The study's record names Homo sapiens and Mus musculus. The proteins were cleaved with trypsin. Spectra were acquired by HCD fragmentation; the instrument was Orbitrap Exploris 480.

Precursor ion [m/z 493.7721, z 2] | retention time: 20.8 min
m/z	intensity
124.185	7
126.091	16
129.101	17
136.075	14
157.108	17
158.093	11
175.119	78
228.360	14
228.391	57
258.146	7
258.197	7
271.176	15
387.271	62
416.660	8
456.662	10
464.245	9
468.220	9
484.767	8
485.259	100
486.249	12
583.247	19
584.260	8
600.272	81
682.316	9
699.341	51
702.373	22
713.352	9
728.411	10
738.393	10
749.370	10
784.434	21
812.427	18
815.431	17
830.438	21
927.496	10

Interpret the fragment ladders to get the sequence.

Precursor neutral mass is 985.530 Da (m/z 493.7721, charge state 2+).

y series, read from the C-terminus, starting from water plus a proton (19.018):
y1 175.119: +156.101 = R
y3 387.271: +212.152 = a gap that could be L/I + V
y? 702.373: +315.102 = a gap that could be E + W
y? 830.438: +128.065 = Q
Final y -> MH+: 156.10 = R

Stepping through the b ions from the N-terminus, beginning from a proton (1.007):
b? 600.272: +599.265 = residues not identified by this step
b? 699.341: +99.069 = V
b? 812.427: +113.086 = L/I
What is left from the last b ion to MH+ less water: 156.10 = R

Sequence with mass gaps: RQ[315.102]VLR. L stands for leucine or isoleucine, which have the same mass.

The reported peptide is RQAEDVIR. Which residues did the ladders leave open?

315.102: AED, 315.107 by calculation
Its calculated mass is 985.530 Da, and the precursor gives 985.530.

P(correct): 99%
Explained peaks:
157.11 → y1-H2O
158.09 → y1-NH3
175.12 → y1
271.18 → y2-NH3
387.27 → y3
468.22 → b4-NH3
484.77 → prec-H2O^2
485.26 → prec-NH3^2
583.25 → b5-NH3
600.27 → b5
682.32 → b6-NH3
699.34 → b6
702.37 → y6
784.43 → a7
812.43 → b7
830.44 → y7